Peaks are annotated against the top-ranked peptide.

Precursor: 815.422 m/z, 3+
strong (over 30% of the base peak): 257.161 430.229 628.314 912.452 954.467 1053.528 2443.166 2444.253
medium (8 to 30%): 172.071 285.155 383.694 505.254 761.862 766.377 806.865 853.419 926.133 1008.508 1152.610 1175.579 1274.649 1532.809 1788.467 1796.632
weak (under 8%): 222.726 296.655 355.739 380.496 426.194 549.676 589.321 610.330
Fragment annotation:
mz,ion
172.07,b1
257.16,a2
285.16,b2
383.69,y7++
430.23,y4
505.25,b8++
766.38,y7
853.42,y8
912.45,b7
954.47,y9
1053.53,y10
1152.61,y11
1175.58,b10-H2O
1274.65,b11-H2O
1532.81,y15
2444.25,precursor
What it could be: {"(cam)-NILDRQDPPSVVVTSHQAPGEK": "toss-up"}
Neutral mass: 2443.244 Da

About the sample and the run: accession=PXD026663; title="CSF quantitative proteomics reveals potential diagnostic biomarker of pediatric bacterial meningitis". Derived from Homo sapiens. Label-free proteomics of cerebrospinal fluid from children with bacterial meningitis, viral meningitis and non-infected hospital controls. The aim is to find proteins that distinguish bacterial meningitis from the other groups as diagnostic biomarkers. Conditions of this sample: material: cerebrospinal fluid. Digestion was done with trypsin. Instrument = Q Exactive. Peaks come from MaxQuant's processed lists, in which most multiply charged fragments are given as 1+.